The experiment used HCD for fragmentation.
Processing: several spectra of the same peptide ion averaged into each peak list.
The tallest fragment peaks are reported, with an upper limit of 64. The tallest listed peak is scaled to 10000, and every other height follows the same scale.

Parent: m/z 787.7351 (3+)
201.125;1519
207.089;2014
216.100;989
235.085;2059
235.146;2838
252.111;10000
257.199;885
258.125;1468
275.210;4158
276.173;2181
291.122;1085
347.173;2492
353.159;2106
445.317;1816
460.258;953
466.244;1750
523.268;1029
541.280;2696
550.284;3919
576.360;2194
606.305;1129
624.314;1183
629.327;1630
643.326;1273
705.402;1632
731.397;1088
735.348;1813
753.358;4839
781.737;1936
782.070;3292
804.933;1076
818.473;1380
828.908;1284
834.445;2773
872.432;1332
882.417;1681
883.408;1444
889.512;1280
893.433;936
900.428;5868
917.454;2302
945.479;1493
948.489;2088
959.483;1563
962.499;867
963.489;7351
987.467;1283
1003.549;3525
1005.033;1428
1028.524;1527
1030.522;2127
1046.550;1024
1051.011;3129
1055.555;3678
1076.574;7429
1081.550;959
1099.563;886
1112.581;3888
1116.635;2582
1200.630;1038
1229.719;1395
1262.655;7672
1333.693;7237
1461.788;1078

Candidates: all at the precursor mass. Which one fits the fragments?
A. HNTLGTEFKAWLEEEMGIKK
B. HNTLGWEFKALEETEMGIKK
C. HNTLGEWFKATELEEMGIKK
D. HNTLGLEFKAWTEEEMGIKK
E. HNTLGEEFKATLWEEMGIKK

Best fit: A
Per candidate, the matched b and y ions number 30 for A, 15 for B, 18 for C, 17 for D and 16 for E.

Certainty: almost certain
Identified fragments:
216.100: int. NT
235.085: b2-NH3
252.111: b2
257.199: y2-H2O
258.125: int. AW
275.210: y2
276.173: int. FK
353.159: b3
445.317: y4
466.244: b4
523.268: b5
541.280: b10-H2O²⁺
550.284: b10²⁺
576.360: y5
606.305: b6-H2O
624.314: b6
643.326: b11²⁺
705.402: y6
731.397: y12²⁺
735.348: b7-H2O
753.358: b7
781.737: precursor-H2O³⁺
782.070: precursor-NH3³⁺
804.933: y13²⁺
828.908: b14²⁺
834.445: y7
872.432: a8
882.417: b8-H2O
883.408: b8-NH3
893.433: b15²⁺
900.428: b8
945.479: y8-H2O
948.489: y16²⁺
963.489: y8
987.467: b17²⁺
1005.033: y17²⁺
1028.524: b9
1046.550: y18-H2O²⁺
1055.555: y18²⁺
1076.574: y9
1081.550: b10-H2O
1099.563: b10
1112.581: y19²⁺
1262.655: y10
1333.693: y11
1461.788: y12